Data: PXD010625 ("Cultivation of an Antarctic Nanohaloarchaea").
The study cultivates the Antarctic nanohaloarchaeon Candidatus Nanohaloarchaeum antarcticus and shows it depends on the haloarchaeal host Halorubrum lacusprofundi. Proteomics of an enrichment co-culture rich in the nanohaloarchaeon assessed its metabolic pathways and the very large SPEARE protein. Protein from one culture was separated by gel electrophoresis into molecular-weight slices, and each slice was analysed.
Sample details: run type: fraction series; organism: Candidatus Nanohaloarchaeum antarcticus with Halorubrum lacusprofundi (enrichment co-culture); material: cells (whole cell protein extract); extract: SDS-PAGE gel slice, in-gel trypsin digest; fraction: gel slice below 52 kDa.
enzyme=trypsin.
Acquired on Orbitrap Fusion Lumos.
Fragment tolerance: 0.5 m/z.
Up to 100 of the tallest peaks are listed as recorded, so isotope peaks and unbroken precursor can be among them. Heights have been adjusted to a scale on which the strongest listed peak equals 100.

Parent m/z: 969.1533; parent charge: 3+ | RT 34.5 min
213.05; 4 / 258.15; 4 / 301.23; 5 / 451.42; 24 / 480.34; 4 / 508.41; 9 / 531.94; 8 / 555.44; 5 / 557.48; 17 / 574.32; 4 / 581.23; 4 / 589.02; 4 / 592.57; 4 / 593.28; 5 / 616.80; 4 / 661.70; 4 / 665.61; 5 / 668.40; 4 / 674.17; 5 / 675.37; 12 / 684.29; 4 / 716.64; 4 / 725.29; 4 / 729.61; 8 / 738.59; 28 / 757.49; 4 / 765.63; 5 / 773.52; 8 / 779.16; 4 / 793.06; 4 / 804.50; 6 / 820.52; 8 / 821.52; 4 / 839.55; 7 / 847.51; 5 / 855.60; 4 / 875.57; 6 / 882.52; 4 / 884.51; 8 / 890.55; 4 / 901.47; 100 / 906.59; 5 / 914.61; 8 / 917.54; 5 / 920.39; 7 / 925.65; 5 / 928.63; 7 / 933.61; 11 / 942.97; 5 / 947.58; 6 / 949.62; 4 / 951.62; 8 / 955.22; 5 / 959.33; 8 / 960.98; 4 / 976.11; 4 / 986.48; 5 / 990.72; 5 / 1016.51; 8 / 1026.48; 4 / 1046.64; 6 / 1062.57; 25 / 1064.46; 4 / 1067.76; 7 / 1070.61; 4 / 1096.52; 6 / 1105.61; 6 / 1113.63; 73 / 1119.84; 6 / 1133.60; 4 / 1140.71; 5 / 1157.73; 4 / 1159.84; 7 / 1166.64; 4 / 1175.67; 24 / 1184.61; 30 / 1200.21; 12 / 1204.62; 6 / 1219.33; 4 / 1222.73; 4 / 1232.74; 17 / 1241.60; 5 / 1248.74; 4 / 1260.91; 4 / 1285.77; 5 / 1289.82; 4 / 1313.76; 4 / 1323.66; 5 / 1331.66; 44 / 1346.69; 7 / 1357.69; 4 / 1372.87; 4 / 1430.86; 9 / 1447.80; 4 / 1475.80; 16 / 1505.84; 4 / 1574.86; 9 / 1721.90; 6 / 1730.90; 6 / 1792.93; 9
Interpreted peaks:
574.32: y5
675.37: y6
804.50: y7
901.47: y8
451.42: y8^2+
1016.51: y9
1113.63: y10
557.48: y10^2+
1184.61: y11
1331.66: y12
1430.86: y13
1730.90: y16
258.15: b2
508.41: b4
820.52: b7
933.61: b8
1062.57: b9
1175.67: b10
1232.74: b11
1346.69: b12
1475.80: b13
738.59: b13^2+
1574.86: b14
1721.90: b15
1792.93: b16
884.51: y8-NH3
1096.52: y10-NH3
1313.76: y12-H2O
729.61: b13-H2O^2+
480.34: a4
821.52: b7 isotope
Ranking:
  WAIHPSQIEIGNEVFAPDPETAERAK [98%]
Formula: C130H197N35O41 | Precursor error: -0.9 ppm | Share of listed intensity explained: 61% | Bond coverage: 17 of 25 | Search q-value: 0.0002 | Order not shown by the fragments: W1-A2, I3-H4, P5-Q7, A22-K26